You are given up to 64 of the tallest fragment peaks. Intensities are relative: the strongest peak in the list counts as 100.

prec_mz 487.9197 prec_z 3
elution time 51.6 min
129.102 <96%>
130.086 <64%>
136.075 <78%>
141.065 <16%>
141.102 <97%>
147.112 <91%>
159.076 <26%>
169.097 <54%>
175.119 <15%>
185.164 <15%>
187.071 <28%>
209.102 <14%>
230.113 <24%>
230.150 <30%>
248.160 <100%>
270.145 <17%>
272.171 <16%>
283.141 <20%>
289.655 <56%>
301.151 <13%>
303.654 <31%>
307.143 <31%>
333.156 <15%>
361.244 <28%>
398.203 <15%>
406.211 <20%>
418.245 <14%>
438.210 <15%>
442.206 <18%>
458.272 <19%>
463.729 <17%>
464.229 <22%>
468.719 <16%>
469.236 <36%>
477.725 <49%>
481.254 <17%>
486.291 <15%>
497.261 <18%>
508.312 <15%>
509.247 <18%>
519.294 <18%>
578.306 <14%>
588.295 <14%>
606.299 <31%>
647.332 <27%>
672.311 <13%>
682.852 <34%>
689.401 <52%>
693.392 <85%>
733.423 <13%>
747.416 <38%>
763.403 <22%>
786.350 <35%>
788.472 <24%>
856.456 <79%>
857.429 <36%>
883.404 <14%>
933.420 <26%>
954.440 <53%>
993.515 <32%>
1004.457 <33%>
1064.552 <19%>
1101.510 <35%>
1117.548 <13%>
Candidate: PATQAHYGGAFLTK - 99%
Mods: none; Formula: C67H100N18O19; Error: -2.7 ppm; Share of listed intensity explained: 67%; Cleavages seen: 12 of 13; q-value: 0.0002; Residues whose order the peaks leave open: none
Interpreted peaks:
m/z 129.102: y1-H2O
m/z 130.086: y1-NH3
m/z 136.075: imm Y
m/z 141.102: a2
m/z 147.112: y1
m/z 169.097: b2
m/z 209.102: int. AH
m/z 230.113: int. TQ
m/z 230.150: y2-H2O
m/z 248.160: y2
m/z 270.145: b3
m/z 283.141: int. ATQ-H2O
m/z 301.151: int. ATQ
m/z 303.654: b6²⁺
m/z 333.156: int. GGAF
m/z 361.244: y3
m/z 398.203: b4
m/z 438.210: int. TQAH
m/z 442.206: b9²⁺
m/z 468.719: b10-H2O²⁺
m/z 469.236: b5
m/z 477.725: b10²⁺
m/z 497.261: y9²⁺
m/z 508.312: y4
m/z 578.306: a6
m/z 606.299: b6
m/z 647.332: y12²⁺
m/z 682.852: y13²⁺
m/z 693.392: y7
m/z 856.456: y8
m/z 883.404: b9
m/z 954.440: b10
m/z 993.515: y9
m/z 1064.552: y10
m/z 1101.510: b11

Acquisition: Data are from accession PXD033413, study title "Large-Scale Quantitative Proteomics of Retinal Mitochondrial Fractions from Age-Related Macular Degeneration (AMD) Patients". The sample was obtained from Homo sapiens. The protease used was trypsin. Spectrometer: Orbitrap Fusion Lumos.